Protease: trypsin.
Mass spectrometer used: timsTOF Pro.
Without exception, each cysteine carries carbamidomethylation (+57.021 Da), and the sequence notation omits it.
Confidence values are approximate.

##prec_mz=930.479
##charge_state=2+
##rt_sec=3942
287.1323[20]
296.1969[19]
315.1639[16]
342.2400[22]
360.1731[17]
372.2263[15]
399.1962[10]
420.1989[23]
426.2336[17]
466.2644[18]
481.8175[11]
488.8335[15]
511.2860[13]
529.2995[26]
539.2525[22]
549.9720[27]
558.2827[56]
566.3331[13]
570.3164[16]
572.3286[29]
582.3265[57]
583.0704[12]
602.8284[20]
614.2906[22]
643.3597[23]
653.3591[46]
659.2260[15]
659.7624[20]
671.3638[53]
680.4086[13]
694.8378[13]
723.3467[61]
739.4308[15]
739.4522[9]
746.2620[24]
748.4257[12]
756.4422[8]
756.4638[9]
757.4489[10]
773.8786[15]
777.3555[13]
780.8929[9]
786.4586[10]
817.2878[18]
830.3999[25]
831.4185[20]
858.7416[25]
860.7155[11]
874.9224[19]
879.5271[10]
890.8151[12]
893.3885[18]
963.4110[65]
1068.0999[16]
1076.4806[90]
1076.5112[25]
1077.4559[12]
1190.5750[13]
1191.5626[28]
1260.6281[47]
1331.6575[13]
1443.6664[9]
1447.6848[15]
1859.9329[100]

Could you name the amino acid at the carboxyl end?
Lysine (K).

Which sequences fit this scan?
ISLTGGAALIADYGHDGTK
ID confidence: 90%
Competing matches: nothing close

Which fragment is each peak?
y9: 963.4110
y15^2: 723.3467
b7-H2O: 582.3265
b8: 671.3638
y12: 1260.6281
b8-H2O: 653.3591
b6: 529.2995
y10: 1076.5112
y6: 614.2906
y5-H2O: 539.2525
b3-H2O: 296.1969
y16^2: 773.8786
b6-H2O: 511.2860
y7: 777.3555
y13: 1331.6575
y14^2: 694.8378
b10-H2O: 879.5271